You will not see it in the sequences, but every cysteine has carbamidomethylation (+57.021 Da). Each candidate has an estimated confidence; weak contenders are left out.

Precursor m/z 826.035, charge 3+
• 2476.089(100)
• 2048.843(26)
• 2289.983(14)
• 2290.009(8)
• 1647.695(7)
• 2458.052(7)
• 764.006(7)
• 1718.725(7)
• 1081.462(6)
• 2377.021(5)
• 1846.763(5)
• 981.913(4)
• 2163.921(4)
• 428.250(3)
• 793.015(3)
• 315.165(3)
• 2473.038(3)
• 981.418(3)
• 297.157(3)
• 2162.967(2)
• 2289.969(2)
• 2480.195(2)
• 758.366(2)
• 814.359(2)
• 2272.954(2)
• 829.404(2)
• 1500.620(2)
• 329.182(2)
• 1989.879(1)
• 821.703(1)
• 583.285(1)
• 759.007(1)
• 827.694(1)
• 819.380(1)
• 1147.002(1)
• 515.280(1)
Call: VSQISNEAFENDNHQFEFHPS
Assignment confidence: high, 90%
Mods: none
Molecular formula: C108H150N30O38
Theoretical neutral mass: 2475.0727 Da
Share of listed intensity explained: 80%
Backbone bonds with an ion: 9 of 20
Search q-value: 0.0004
Protein: Phage protein (A0A6M4B7G0)
Residues: 135-155
Neutral mass: 2475.083 Da
Matched peaks:
  297.157 b3-18
  315.165 b3
  329.182 int SQI
  428.250 b4
  515.280 b5
  758.366 b7
  793.015 y20^3+
  829.404 b8
  981.418 y16^2+
  981.913 y16^2+ iso1
  1081.462 y18^2+
  1500.620 y12
  1647.695 y13
  1718.725 y14
  1989.879 b17
  2048.843 y17
  2272.954 y19-17
  2289.983 y19
  2377.021 y20
  2476.089 prec

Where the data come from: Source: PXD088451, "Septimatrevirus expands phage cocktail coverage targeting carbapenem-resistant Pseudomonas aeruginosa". Digestion protease: trypsin. Measurements were performed with timsTOF HT as the instrument.